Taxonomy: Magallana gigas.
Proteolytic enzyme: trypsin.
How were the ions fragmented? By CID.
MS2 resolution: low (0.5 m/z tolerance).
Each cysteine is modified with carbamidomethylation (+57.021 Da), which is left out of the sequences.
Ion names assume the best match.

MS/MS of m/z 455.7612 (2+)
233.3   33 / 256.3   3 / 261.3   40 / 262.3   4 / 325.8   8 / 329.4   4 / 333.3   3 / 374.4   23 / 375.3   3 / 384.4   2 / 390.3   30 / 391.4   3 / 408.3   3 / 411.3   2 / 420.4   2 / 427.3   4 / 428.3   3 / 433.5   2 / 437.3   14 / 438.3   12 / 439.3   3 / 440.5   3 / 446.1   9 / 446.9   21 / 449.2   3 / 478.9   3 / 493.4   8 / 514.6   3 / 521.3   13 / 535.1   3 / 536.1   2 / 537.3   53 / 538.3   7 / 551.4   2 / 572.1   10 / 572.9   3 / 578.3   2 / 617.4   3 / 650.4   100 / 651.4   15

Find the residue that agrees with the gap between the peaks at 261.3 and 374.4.
gap=113.1; residue=leucine or isoleucine (L/I); residue mass=113.1

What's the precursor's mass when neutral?
The neutral mass is 909.508 Da, from (m/z − 1.00728) × 2.

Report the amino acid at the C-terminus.
Residue: arginine (R).

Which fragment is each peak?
[(333.3, "y3"), (390.3, "y4"), (537.3, "y5"), (650.4, "y6"), (325.8, "y6(2+)"), (261.3, "b2"), (374.4, "b3"), (521.3, "b4"), (233.3, "a2"), (493.4, "a4"), (446.9, "parent-H2O(2+)"), (375.3, "b3+i"), (391.4, "y4+i"), (538.3, "y5+i"), (651.4, "y6+i")]

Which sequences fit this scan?
FLLFGTGR [almost certain, 99%]

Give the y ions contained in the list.
y3, y4, y5 and y6.

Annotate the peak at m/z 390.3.
The m/z 390.3 peak is y4, meaning the last 4 residues (GTGR), charge 1+.

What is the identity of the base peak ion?
At m/z 650.4 the ion is y6, which denotes the last 6 residues (LFGTGR), charge 1+.

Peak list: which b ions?
b2, b3 and b4.